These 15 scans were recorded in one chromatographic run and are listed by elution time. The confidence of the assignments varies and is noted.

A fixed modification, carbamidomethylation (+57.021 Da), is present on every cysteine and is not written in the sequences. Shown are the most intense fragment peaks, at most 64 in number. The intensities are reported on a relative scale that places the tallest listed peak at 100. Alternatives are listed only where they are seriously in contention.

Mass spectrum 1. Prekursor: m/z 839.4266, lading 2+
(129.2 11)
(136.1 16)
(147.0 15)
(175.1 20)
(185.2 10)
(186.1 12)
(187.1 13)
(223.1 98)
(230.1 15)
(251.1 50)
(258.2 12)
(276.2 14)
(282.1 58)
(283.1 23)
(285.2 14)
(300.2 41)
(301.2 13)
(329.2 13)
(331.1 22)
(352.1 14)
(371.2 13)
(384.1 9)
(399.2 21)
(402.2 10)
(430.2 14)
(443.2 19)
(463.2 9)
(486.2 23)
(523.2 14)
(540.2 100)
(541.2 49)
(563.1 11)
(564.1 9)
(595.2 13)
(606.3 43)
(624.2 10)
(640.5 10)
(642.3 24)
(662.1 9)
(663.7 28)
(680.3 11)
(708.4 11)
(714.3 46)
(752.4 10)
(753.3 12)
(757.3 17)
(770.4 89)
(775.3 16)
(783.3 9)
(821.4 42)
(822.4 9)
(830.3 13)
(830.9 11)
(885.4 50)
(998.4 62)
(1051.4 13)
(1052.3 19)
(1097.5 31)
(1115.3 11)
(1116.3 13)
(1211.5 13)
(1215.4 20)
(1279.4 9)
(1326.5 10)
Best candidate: SYTN[+0.9840]NVIDQRPIEK - 0.98
Modifications: deamidation on N4; Protein match: Uncharacterized protein (SPN3US_0214, G5DEV7); Protein's organism: Salmonella phage; Residues the ladder does not order: S1-Y2, P11-I12
Peak identities: {"y1+": 147.0, "y2+": 276.2, "y4+": 486.2, "y5+": 642.3, "y6+": 770.4, "y7+": 885.4, "y7++": 443.2, "y8+": 998.4, "y9+": 1097.5, "y10+": 1211.5, "y10++": 606.3, "y11+": 1326.5, "y11++": 663.7, "y12++": 714.3, "b2+": 251.1, "b3+": 352.1, "b6+": 680.3, "y6-H2O+": 752.4, "y6-NH3+": 753.3, "y9-H2O++": 540.2, "b5-H2O+": 563.1, "b6-H2O+": 662.1, "b7-H2O+": 775.3, "a2+": 223.1, "precursor-H2O++": 830.3, "imm Y": 136.1}

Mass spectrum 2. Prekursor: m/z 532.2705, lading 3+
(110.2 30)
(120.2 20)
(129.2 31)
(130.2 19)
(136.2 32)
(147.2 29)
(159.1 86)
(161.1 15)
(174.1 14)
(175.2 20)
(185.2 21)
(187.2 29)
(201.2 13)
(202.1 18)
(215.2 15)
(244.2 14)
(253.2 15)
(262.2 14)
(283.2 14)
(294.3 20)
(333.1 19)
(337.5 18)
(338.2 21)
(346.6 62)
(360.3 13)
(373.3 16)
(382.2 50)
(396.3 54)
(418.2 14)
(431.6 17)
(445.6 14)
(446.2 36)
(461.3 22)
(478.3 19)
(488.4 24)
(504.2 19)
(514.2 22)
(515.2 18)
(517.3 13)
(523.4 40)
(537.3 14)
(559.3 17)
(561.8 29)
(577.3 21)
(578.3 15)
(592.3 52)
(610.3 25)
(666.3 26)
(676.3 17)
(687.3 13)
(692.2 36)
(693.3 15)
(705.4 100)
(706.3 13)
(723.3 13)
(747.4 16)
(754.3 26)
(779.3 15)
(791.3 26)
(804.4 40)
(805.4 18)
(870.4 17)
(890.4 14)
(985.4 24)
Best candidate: TSNHHDVVLNW[+31.9898]LK - 0.75
Peak identities: {"y1+": 147.2, "y3+": 478.3, "y4+": 592.3, "y5+": 705.4, "y6+": 804.4, "y12++": 747.4, "b5+": 577.3, "b6+": 692.2, "b6++": 346.6, "b7+": 791.3, "b7++": 396.3, "b8+": 890.4, "b8++": 445.6, "y3-NH3+": 461.3, "b9-H2O+": 985.4, "a2+": 161.1, "b10++ or b5-H2O+": 559.3, "imm H": 110.2, "b6+ M+1": 693.3, "y5+ M+1": 706.3, "y6+ M+1": 805.4}

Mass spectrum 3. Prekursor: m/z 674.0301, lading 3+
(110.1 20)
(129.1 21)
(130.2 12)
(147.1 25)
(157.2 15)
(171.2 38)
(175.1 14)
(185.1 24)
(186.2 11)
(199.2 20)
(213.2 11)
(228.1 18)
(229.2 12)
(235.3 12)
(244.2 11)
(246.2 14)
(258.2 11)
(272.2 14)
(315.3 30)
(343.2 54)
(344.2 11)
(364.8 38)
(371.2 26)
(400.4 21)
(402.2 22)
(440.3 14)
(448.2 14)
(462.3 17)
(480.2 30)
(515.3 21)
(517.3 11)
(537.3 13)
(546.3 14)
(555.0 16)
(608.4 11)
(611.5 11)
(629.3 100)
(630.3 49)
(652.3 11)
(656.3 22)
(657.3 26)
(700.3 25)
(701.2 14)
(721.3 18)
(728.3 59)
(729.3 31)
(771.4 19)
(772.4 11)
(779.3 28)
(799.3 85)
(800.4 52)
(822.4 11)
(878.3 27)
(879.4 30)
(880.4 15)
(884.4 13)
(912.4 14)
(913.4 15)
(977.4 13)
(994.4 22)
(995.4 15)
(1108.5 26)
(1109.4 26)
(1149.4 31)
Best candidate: RNMINVALNN[+0.9840]GTLQHPVK - 0.90
Modifications: deamidation on N10; Residues the ladder does not order: R1-M3
Peak identities: {"y1+": 147.1, "y2+": 246.2, "y3+": 343.2, "y4+": 480.2, "y5+": 608.4, "y6+": 721.3, "y7+": 822.4, "y8+": 879.4, "y8++": 440.3, "y9+": 994.4, "y10+": 1108.5, "y10++": 555.0, "y11++": 611.5, "b3+": 402.2, "b4+": 515.3, "b4++": 258.2, "b5+": 629.3, "b5++": 315.3, "b6+": 728.3, "b6++": 364.8, "b7+": 799.3, "b7++": 400.4, "b8+": 912.4, "y2-H2O+": 228.1, "y9-NH3+": 977.4, "a8+": 884.4, "a1+ or y1-H2O+": 129.1, "a7+ or b14++": 771.4, "imm H": 110.1, "b5+ M+1": 630.3, "b6+ M+1": 729.3, "b7+ M+1": 800.4, "y8+ M+1": 880.4, "y9+ M+1": 995.4}

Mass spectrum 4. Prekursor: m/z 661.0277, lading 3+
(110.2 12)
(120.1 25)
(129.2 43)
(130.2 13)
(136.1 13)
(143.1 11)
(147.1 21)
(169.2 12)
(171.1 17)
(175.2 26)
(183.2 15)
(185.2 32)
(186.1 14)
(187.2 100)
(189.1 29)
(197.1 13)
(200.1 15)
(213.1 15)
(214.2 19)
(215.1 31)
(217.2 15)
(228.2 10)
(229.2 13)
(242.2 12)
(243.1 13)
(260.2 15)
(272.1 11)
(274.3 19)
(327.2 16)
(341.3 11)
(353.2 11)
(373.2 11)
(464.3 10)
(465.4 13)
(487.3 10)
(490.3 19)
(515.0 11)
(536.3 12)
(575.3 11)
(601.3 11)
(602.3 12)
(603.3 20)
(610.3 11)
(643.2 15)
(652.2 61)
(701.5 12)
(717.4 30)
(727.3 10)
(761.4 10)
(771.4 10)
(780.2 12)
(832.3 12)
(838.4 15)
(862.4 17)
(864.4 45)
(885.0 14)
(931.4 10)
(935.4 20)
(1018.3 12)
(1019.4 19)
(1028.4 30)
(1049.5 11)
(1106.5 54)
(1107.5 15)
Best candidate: LVNLEQAGKPVADAASLQ[+0.9840]R - 0.95
Modifications: deamidation on Q18; Residues the ladder does not order: L1-V2, E5-Q6, A7-K9, D13-A14, A15-Q18
Peak identities: {"y1+": 175.2, "y5+": 575.3, "y7+": 761.4, "y8+": 832.3, "y9+": 931.4, "y10+": 1028.4, "y13++": 643.2, "y15++": 771.4, "y17++": 885.0, "b2+": 213.1, "b3+": 327.2, "y4-NH3+": 487.3, "a2+": 185.2, "y10++ or y15+++": 515.0}

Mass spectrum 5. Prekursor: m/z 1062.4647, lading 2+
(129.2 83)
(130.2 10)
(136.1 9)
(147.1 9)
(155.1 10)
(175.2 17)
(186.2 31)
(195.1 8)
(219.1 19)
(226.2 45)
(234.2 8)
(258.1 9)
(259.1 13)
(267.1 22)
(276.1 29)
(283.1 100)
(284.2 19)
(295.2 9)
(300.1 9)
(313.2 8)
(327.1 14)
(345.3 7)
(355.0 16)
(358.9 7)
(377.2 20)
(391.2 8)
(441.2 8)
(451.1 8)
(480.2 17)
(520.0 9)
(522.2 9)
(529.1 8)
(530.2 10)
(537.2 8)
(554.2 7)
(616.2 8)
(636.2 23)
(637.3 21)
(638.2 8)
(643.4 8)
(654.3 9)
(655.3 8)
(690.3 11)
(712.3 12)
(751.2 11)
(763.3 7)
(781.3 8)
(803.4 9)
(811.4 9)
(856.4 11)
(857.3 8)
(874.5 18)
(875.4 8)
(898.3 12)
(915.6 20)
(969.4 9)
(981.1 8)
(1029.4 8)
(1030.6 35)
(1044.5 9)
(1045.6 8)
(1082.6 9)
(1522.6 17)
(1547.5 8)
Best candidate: YMPGKPAWYMFDNCQSK at M+1 - 0.90
Modifications: only the fixed ones; Residues the ladder does not order: Y1-M2, P3-Y9, C14-Q15
Peak identities: {"y1+": 147.1, "y2+": 234.2, "y4+": 522.2, "y5+": 636.2, "y6+": 751.2, "y7+": 898.3, "y8+": 1029.4, "b2+": 295.2, "y1-H2O+": 129.2, "y3-NH3+": 345.3, "a2+": 267.1}

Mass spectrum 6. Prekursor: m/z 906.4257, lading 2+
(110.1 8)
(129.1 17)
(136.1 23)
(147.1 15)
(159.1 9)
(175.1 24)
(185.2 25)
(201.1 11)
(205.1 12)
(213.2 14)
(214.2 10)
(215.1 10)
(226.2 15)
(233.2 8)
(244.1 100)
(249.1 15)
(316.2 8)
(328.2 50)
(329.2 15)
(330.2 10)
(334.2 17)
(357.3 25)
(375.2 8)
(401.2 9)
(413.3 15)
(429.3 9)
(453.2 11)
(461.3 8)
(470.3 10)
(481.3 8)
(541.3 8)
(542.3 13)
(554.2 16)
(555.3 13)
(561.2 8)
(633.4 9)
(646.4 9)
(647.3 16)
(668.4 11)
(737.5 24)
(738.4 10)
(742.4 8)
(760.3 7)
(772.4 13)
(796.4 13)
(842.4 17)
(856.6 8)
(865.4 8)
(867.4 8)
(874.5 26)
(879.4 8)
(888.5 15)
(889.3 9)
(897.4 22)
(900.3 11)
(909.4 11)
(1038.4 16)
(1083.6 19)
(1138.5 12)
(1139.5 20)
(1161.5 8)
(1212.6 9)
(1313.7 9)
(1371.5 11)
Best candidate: YSTM[+15.9949]TESEAYYLIPK - 0.99
Modifications: oxidation on M4; Protein match: Uncharacterized protein (SPN3US_0061, G5DEF4); Protein's organism: Salmonella phage; Residues the ladder does not order: Y1-M4, S7-E8
Peak identities: {"y1+": 147.1, "y2+": 244.1, "y3+": 357.3, "y4+": 470.3, "y5+": 633.4, "y6+": 796.4, "y7+": 867.4, "y9+": 1083.6, "y9++": 542.3, "y10+": 1212.6, "y11+": 1313.7, "y1-H2O+": 129.1, "y2-H2O+": 226.2, "y4-NH3+": 453.2, "b2-H2O+": 233.2, "b3-H2O+": 334.2, "b4-H2O+": 481.3, "b10-H2O+": 1161.5, "precursor-H2O++": 897.4}

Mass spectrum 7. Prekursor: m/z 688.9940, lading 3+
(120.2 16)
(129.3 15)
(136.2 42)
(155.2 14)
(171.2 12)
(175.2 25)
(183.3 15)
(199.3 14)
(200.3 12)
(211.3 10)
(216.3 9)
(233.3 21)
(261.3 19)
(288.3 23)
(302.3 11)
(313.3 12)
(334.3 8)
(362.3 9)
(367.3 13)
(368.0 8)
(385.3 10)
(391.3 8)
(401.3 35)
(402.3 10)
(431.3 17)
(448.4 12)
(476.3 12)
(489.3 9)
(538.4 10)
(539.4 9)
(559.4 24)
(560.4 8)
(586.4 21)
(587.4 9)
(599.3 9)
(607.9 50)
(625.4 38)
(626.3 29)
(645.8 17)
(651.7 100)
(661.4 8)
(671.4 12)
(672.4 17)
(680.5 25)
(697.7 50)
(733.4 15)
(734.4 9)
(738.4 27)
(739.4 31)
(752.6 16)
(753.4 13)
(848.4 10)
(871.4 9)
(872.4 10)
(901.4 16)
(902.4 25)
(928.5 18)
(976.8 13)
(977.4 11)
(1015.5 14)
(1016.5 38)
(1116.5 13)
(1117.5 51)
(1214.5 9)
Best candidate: IPGFEQPW[+3.9949]EEDFGKPER - 0.85
Modifications: oxidation to kynurenine on W8; Residues the ladder does not order: G3-Q6, P7-E9, G13-K14, P15-E16
Peak identities: {"y1+": 175.2, "y3+": 401.3, "y5+": 586.4, "y6+": 733.4, "y6++": 367.3, "y7+": 848.4, "y8+": 977.4, "y8++": 489.3, "y11++": 697.7, "y16++": 976.8, "y16+++": 651.7, "b2+": 211.3, "b6+": 672.4, "b15-H2O++": 872.4, "a2+": 183.3, "imm F": 120.2, "y3+ M+1": 402.3, "y5+ M+1": 587.4, "y6+ M+1": 734.4}

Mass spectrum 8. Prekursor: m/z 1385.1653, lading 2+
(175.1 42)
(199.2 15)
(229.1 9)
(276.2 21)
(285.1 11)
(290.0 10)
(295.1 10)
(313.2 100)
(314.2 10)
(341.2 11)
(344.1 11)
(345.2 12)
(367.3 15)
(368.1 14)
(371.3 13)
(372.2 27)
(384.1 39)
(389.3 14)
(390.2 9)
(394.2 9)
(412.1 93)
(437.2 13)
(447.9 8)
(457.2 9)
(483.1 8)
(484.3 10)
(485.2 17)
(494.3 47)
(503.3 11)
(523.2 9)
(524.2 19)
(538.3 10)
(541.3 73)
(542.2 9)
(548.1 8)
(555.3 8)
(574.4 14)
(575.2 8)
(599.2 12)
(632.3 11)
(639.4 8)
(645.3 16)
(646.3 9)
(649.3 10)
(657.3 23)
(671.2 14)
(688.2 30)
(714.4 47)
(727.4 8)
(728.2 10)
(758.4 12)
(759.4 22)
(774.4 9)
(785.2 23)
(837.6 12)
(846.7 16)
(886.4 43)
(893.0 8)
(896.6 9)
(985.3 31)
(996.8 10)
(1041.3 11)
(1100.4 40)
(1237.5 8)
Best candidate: QM[+15.9949]IIDGAPAGAAN[+0.9840]GYASEYILAANNAGK at M+1 - 0.90
Modifications: oxidation on M2 and deamidation on N13; Protein match: YomR (SPN3US_0168, G5DER1); Protein's organism: Salmonella phage; Residues the ladder does not order: Q1-M2, I3-A11, A12-I20, N24-K28
Peak identities: {"y5+": 503.3, "y6+": 574.4, "y7+": 645.3, "y8+": 758.4, "b2+": 276.2, "b11+": 1041.3, "b4-H2O+": 484.3, "b5-H2O+": 599.2, "b6-NH3+": 657.3, "b7-H2O+": 727.4, "b9-NH3+": 896.6, "b3-H2O+ or y4-H2O+": 371.3, "b3-NH3+ or y4-NH3+": 372.2, "y4+ or b3+": 389.3, "b4-NH3+ or y5-H2O+": 485.2}

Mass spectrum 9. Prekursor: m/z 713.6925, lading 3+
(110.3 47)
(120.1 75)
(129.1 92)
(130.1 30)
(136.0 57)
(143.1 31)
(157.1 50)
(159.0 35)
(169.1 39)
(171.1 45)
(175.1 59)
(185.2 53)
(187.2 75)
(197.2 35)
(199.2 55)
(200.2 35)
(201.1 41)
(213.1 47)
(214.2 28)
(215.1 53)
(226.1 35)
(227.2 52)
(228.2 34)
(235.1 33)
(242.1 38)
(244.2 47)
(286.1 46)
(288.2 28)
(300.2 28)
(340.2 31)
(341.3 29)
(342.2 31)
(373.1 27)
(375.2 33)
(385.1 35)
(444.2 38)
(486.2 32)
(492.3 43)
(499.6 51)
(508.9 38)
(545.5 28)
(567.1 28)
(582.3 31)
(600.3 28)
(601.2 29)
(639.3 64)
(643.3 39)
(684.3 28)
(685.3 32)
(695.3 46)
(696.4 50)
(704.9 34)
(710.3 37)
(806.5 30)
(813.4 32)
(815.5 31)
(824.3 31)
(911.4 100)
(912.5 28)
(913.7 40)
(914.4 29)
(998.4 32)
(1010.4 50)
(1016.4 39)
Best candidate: TLGHQYDNSLVSNAFGFLR - 0.99
Modifications: none; Residues the ladder does not order: T1-L2, G3-S9, S12-N13, G16-F17
Peak identities: {"y1+": 175.1, "y2+": 288.2, "y4+": 492.3, "y5+": 639.3, "y6+": 710.3, "y8+": 911.4, "y9+": 1010.4, "b2+": 215.1, "b9+": 1016.4, "b9++": 508.9, "y1-H2O+": 157.1, "a2+": 187.2, "a3+": 244.2, "y7+ or b15++": 824.3, "imm F": 120.1, "imm Y": 136.0, "y8+ M+1": 912.5}

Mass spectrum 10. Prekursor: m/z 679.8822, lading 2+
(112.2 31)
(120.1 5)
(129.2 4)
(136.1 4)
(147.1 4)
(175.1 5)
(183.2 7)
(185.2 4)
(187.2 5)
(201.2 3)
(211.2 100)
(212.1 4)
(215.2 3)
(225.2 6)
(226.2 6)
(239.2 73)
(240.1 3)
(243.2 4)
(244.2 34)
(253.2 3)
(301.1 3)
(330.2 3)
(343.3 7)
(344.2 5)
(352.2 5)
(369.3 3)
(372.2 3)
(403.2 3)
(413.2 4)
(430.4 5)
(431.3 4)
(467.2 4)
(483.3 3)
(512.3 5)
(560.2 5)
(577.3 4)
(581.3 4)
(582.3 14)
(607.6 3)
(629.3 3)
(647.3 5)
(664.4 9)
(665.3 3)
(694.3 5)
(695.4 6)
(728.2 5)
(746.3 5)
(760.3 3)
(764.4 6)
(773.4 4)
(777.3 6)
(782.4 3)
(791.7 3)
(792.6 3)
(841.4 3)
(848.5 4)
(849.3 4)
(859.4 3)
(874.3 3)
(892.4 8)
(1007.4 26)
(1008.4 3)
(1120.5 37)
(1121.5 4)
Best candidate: [+26.0157]-VLIDDLSFSVPK - 0.85
Modifications: an acetaldehyde adduct on the N-terminus; Residues the ladder does not order: V1-L2
Peak identities: {"y1+": 147.1, "y2+": 244.2, "y3+": 343.3, "y4+": 430.4, "y5+": 577.3, "y6+": 664.4, "y8+": 892.4, "y9+": 1007.4, "y10+": 1120.5, "b2+": 239.2, "b3+": 352.2, "b4+": 467.2, "b5+": 582.3, "b6+": 695.4, "b7+": 782.4, "y1-H2O+": 129.2, "y6-NH3+": 647.3, "b7-H2O+": 764.4, "a2+": 211.2, "imm F": 120.1, "y6+ M+1": 665.3, "y9+ M+1": 1008.4, "y10+ M+1": 1121.5}

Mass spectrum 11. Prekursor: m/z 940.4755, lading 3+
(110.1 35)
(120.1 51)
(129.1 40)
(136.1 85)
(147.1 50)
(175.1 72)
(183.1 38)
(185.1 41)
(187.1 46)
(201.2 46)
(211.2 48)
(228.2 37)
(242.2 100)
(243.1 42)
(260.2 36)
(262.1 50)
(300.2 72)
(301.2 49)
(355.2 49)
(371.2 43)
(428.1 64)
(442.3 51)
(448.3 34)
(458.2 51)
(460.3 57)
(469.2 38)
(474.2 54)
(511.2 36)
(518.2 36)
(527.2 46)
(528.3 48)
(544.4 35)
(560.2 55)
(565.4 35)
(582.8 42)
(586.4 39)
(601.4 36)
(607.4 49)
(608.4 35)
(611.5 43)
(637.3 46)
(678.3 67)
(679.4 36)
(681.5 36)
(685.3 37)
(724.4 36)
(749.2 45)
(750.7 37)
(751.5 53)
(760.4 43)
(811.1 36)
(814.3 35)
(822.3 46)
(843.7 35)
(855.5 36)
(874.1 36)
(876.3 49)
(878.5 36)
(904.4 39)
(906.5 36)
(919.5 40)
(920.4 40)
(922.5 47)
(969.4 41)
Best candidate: LQLADGSSALVTTVYDLTM[+15.9949]ANYGLER at M+2 - 0.90
Modifications: oxidation on M19; Residues the ladder does not order: L1-Q2, A4-S7, S8-Y15, D16-T18, A20-N21, G23-E25
Peak identities: {"y1+": 175.1, "y4+": 474.2, "y5+": 637.3, "y7+": 822.3, "y8+": 969.4, "b2+": 242.2, "b3+": 355.2, "b7+": 685.3, "b15++": 760.4, "y6+ or b15-H2O++": 751.5, "imm Y": 136.1}

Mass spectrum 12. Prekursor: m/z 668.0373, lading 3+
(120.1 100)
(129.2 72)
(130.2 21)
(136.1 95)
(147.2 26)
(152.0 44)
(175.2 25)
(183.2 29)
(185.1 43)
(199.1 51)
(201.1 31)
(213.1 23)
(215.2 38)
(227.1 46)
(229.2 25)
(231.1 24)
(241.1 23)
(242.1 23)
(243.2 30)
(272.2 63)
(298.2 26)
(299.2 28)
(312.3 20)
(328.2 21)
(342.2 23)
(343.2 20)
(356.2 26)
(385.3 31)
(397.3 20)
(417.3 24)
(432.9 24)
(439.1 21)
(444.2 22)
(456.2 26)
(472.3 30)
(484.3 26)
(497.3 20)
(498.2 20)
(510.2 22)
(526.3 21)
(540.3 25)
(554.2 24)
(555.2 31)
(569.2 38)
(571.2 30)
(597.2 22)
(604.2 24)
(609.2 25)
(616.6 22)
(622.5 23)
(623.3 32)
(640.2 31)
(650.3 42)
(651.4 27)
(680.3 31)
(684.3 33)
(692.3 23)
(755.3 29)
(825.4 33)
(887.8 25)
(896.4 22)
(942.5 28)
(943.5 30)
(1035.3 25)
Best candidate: [+26.0157]-AEPDVAALAELAAQQLLPR - 0.85
Modifications: an acetaldehyde adduct on the N-terminus; Residues the ladder does not order: A1-E2, P3-D4, V5-A6, L8-A9, A13-L16
Peak identities: {"y1+": 175.2, "y2+": 272.2, "y3+": 385.3, "y7+": 825.4, "y8+": 896.4, "b2+": 227.1, "b4+": 439.1, "b6+": 609.2, "b7+": 680.3, "b9++": 432.9, "b10++": 497.3, "a2+": 199.1, "a5+": 510.2}

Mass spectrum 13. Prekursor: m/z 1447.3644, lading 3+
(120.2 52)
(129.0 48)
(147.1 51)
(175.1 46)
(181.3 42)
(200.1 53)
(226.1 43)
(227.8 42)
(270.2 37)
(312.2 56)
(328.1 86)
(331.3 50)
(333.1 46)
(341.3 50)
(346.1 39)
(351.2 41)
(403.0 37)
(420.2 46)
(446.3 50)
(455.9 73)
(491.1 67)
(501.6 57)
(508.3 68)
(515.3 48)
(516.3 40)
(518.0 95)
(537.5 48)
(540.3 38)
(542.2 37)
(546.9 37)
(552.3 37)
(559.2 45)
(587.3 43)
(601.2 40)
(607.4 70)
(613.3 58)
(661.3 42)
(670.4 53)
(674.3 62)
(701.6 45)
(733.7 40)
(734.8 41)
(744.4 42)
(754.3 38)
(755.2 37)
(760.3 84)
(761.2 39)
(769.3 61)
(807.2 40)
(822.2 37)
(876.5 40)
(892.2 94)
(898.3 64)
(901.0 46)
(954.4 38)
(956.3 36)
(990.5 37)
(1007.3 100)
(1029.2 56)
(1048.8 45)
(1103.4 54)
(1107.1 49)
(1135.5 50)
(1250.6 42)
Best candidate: [+42.0106]-DFDAIRPVFFSTSQFGQAAPTFGDTSTGTLQDAFDLDALK - 0.25
Peak identities: {"y1+": 147.1, "y3+": 331.3, "y4+": 446.3, "y5+": 559.2, "y6+": 674.3, "y8+": 892.2, "y9+": 1007.3, "y10+": 1135.5, "y21++": 1107.1, "b3+": 420.2, "b4+": 491.1, "b6+": 760.3, "b8+": 956.3, "b9+": 1103.4, "b9++": 552.3, "b10+": 1250.6, "b15++": 901.0, "b18++": 1029.2, "y1-H2O+": 129.0, "imm F": 120.2, "b6+ M+1": 761.2}

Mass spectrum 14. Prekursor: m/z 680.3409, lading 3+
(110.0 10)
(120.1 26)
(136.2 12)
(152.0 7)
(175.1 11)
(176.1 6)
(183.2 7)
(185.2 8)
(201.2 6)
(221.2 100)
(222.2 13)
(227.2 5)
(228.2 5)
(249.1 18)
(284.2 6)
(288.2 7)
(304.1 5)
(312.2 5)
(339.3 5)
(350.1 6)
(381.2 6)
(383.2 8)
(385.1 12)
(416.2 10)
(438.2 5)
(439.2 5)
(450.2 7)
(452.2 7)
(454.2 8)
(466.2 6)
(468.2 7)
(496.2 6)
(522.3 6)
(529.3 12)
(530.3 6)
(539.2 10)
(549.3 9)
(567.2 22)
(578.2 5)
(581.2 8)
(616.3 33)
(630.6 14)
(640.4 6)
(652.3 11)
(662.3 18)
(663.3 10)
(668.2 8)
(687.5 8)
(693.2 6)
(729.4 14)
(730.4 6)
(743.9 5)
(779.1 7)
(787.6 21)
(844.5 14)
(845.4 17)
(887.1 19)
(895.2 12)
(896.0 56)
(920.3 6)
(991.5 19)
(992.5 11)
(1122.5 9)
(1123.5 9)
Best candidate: TFTDSLNHMFDSLLQLR at M+1 - 0.98
Modifications: none; Residues the ladder does not order: T1-F2, S12-L13
Peak identities: {"y1+": 175.1, "y2+": 288.2, "y3+": 416.2, "y4+": 529.3, "y6+": 729.4, "y7+": 844.5, "y8+": 991.5, "y9+": 1122.5, "y10++": 630.6, "y11++": 687.5, "y12++": 743.9, "y13++": 787.6, "y14++": 845.4, "y15++": 895.2, "b2+": 249.1, "b3+": 350.1, "a2+": 221.2, "imm H": 110.0, "imm F": 120.1, "y6+ M+1": 730.4, "y8+ M+1": 992.5}

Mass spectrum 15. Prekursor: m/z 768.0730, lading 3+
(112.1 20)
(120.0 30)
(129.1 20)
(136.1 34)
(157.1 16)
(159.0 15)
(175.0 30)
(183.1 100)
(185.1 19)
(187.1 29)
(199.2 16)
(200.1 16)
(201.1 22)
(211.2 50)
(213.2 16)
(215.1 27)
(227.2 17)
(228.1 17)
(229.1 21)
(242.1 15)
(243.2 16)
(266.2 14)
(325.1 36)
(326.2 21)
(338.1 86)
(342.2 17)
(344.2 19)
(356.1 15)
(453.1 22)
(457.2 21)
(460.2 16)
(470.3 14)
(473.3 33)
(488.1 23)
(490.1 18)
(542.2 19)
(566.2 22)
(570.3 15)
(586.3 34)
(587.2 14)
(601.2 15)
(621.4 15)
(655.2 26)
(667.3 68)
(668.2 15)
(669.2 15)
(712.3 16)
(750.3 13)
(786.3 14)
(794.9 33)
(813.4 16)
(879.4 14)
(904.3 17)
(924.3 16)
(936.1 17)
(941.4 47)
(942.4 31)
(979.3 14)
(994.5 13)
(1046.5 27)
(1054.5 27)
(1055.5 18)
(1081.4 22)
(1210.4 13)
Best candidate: [+26.0157]-ALNYLIHQLESDIVTIDYR - 0.90
Modifications: an acetaldehyde adduct on the N-terminus; Residues the ladder does not order: A1-L2, H7-Q8, I13-V14
Peak identities: {"y1+": 175.0, "y2+": 338.1, "y3+": 453.1, "y3++": 227.2, "y4+": 566.2, "y5+": 667.3, "y7+": 879.4, "y8+": 994.5, "y9+": 1081.4, "y10+": 1210.4, "y13++": 794.9, "y17++": 1046.5, "b2+": 211.2, "b3+": 325.1, "b4+": 488.1, "b5+": 601.2, "b8+": 979.3, "b8++": 490.1, "b12++": 712.3, "y1-H2O+": 157.1, "a2+": 183.1, "a4+": 460.2, "imm Y": 136.1, "y5+ M+1": 668.2}

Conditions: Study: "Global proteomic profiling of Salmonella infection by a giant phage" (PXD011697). The specimen is from Salmonella phage SPN3US. Recorded for this sample: material: cells; medium: M9CA medium with glucose. Digest: trypsin. The instrument was Orbitrap Fusion Lumos. MS2 resolution: low (0.5 m/z tolerance).